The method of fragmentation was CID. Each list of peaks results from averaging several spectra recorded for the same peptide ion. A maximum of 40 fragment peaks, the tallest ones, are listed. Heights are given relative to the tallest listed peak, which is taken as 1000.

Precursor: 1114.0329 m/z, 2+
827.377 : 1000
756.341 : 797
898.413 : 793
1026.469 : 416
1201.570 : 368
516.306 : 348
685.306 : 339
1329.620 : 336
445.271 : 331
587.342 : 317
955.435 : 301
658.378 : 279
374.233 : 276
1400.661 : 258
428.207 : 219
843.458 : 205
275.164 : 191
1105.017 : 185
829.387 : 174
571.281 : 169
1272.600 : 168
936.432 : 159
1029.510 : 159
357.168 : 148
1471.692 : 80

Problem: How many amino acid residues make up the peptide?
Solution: A total of 26 residues.

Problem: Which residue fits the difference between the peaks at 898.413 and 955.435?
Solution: The gap equals 57.022 and corresponds to glycine (G), which has a residue mass of 57.021.

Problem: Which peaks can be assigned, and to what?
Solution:
- y2, 275.164
- y3, 374.233
- y4, 445.271
- y5, 516.306
- y6, 587.342
- y7, 658.378
- y9, 843.458
- y11, 1029.510
- y13, 1201.570
- y14, 1272.600
- y15, 1329.620
- y16, 1400.661
- y17, 1471.692
- y19²⁺, 829.387
- b4, 357.168
- b5, 428.207
- b8, 685.306
- b9, 756.341
- b10, 827.377
- b11, 898.413
- b12, 955.435
- b13, 1026.469
- parent-H2O²⁺, 1105.017

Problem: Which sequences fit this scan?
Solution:
  DAAVAAADAAAGAGDDAGQAAAAVQK (confidence 99%)

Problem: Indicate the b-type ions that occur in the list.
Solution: b4, b5, b8, b9, b10, b11, b12 and b13.